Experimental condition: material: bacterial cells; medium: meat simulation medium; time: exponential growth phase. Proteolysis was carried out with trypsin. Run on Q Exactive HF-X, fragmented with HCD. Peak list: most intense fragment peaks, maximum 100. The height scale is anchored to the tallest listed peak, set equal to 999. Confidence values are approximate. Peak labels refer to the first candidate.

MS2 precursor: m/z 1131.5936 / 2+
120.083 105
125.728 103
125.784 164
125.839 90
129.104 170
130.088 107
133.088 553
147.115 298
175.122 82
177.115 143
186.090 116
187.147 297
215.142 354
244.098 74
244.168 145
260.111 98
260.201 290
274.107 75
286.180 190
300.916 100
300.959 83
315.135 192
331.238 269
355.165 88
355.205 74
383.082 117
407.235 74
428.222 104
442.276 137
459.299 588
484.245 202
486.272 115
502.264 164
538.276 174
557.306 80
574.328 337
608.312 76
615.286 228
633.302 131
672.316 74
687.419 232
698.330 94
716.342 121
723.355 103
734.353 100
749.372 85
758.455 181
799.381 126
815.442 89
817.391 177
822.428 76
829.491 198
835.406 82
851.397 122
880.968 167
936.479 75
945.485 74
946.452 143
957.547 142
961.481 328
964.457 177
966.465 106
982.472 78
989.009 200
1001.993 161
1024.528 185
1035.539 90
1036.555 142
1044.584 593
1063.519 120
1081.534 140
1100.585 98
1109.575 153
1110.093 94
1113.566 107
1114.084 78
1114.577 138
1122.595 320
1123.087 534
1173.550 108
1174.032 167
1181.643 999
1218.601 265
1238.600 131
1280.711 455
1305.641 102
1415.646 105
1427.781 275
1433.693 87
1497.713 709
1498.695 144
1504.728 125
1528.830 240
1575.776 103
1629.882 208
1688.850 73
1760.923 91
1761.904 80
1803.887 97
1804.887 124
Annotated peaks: {"y1 +K": 147.115, "y2 +I": 260.201, "y3 +A": 331.238, "y4 +Q": 459.299, "y5 +D": 574.328, "y6 +L": 687.419, "y7 +A": 758.455, "y8 +A": 829.491, "y9 +Q": 957.547, "y10 +S": 1044.584, "y11 +H": 1181.643, "y12 +V": 1280.711, "y13 +F": 1427.781, "y14 +T": 1528.830, "y15 +T": 1629.882, "y15(2+)": 815.442, "y16 +M": 1760.923, "y16(2+)": 880.968, "y17(2+) +E": 945.485, "y18(2+) +S": 989.009, "y19(2+) +A": 1024.528, "b2 +TL": 215.142, "b3 +A": 286.180, "b5 +SE": 502.264, "b6 +M": 633.302, "b7 +T": 734.353, "b8 +T": 835.406, "b9 +F": 982.472, "b10 +V": 1081.534, "b11 +H": 1218.601, "b12 +S": 1305.641, "b13 +Q": 1433.693, "b14 +A": 1504.728, "b15 +A": 1575.776, "b16 +L": 1688.850, "b17 +D": 1803.887, "b18(2+) +Q": 966.465, "b19(2+) +A": 1001.993, "y1-H2O": 129.104, "y1-NH3": 130.088, "y4-NH3": 442.276, "y5-NH3": 557.306, "y17-H2O(2+)": 936.479, "b4-H2O": 355.205, "b5-H2O": 484.245, "b6-H2O": 615.286, "b7-H2O": 716.342, "b8-H2O": 817.391, "b9-H2O": 964.457, "b10-H2O": 1063.519, "a2": 187.147, "precursor-H2O(2+)": 1122.595, "precursor-NH3(2+)": 1123.087, "internal DQ": 244.098, "internal DQA": 315.135, "internal ALDQ": 428.222, "F immonium": 120.083, "b17+i": 1804.887}
Peptide: TLASEMTTFVHSQAALDQAIK, secure
Precursor mass error: +16.1 ppm | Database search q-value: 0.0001 | Neutral mass: 2261.173 Da